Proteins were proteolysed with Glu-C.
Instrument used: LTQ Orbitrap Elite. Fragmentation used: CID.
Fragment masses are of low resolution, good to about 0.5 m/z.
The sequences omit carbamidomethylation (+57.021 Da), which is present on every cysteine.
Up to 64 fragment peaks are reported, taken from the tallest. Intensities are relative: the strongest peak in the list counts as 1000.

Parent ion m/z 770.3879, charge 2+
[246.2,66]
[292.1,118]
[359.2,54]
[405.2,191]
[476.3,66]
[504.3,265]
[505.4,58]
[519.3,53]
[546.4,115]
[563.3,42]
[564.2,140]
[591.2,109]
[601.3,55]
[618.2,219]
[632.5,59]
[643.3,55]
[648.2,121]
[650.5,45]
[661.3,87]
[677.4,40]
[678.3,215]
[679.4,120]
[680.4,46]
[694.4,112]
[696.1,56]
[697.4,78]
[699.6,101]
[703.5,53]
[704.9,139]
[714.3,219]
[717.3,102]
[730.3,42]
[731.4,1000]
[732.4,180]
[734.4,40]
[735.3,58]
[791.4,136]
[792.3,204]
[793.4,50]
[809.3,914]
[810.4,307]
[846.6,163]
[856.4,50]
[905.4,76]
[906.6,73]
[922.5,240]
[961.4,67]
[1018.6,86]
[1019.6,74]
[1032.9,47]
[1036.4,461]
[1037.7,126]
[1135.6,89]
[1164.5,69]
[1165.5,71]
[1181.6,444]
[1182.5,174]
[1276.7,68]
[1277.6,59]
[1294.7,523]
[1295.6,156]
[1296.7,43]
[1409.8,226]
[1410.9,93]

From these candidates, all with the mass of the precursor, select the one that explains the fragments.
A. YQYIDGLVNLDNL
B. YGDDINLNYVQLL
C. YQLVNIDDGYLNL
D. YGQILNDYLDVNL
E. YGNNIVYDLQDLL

Final answer: C, YQLVNIDDGYLNL.

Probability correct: 99%
Ion assignments:
- y(2), 246.2
- b(2), 292.1
- y(3), 359.2
- b(3), 405.2
- a(4), 476.3
- b(4), 504.3
- b(4) iso1, 505.4
- b(5)-NH3, 601.3
- b(5), 618.2
- y(6)-NH3, 677.4
- y(6), 694.4
- a(6), 703.5
- b(6)-NH3, 714.3
- b(6), 731.4
- b(6) iso1, 732.4
- y(7)-H2O, 791.4
- y(7)-NH3, 792.3
- y(7)-NH3 iso1, 793.4
- y(7), 809.3
- y(7) iso1, 810.4
- b(7), 846.6
- y(8)-NH3, 905.4
- y(8), 922.5
- b(8), 961.4
- b(9), 1018.6
- y(9), 1036.4
- y(10), 1135.6
- b(10)-NH3, 1164.5
- b(10), 1181.6
- b(10) iso1, 1182.5
- b(11)-H2O, 1276.7
- b(11), 1294.7
- b(11) iso1, 1295.6